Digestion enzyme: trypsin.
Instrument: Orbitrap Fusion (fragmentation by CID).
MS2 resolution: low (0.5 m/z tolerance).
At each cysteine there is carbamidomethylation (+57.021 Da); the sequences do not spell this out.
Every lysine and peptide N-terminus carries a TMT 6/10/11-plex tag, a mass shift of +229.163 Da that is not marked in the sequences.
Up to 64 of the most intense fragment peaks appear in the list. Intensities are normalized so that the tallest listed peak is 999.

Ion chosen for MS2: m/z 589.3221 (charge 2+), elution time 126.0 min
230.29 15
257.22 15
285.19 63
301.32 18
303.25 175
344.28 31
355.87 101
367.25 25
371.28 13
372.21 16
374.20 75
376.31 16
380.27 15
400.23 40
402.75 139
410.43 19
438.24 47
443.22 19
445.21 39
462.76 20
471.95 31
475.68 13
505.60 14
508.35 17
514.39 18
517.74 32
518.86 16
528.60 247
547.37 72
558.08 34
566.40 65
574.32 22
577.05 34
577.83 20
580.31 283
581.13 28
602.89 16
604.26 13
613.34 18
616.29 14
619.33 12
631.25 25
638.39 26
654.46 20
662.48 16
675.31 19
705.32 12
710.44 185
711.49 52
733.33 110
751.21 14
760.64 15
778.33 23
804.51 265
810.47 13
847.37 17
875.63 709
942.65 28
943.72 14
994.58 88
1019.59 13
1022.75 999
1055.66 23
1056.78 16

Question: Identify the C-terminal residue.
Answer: H (histidine).

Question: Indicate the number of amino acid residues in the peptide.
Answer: Residues: 8.

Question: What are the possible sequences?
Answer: AVFWAAFH
Assignment confidence: very strong, 99%

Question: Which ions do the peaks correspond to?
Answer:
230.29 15 ?
257.22 15 ?
285.19 63 y2-H2O
301.32 18 ?
303.25 175 y2
344.28 31 ?
355.87 101 ?
367.25 25 ?
371.28 13 ?
372.21 16 ?
374.20 75 y3
376.31 16 ?
380.27 15 ?
400.23 40 b2
402.75 139 ?
410.43 19 ?
438.24 47 ?
443.22 19 ?
445.21 39 y4
462.76 20 ?
471.95 31 ?
475.68 13 ?
505.60 14 ?
508.35 17 ?
514.39 18 ?
517.74 32 ?
518.86 16 ?
528.60 247 ?
547.37 72 b3
558.08 34 ?
566.40 65 ?
574.32 22 ?
577.05 34 ?
577.83 20 ?
580.31 283 precursor-H2O(2+)
581.13 28 ?
602.89 16 ?
604.26 13 ?
613.34 18 ?
616.29 14 ?
619.33 12 ?
631.25 25 y5
638.39 26 ?
654.46 20 ?
662.48 16 ?
675.31 19 ?
705.32 12 ?
710.44 185 ?
711.49 52 ?
733.33 110 b4
751.21 14 ?
760.64 15 ?
778.33 23 y6
804.51 265 b5
810.47 13 ?
847.37 17 ?
875.63 709 b6
942.65 28 ?
943.72 14 ?
994.58 88 a7
1019.59 13 ?
1022.75 999 b7
1055.66 23 ?
1056.78 16 ?

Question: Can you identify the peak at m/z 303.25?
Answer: That's y2 at m/z 303.25, in other words the last 2 residues (FH), charge 1+.

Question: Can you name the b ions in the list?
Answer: b2, b3, b4, b5, b6 and b7.

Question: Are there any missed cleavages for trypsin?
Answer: No.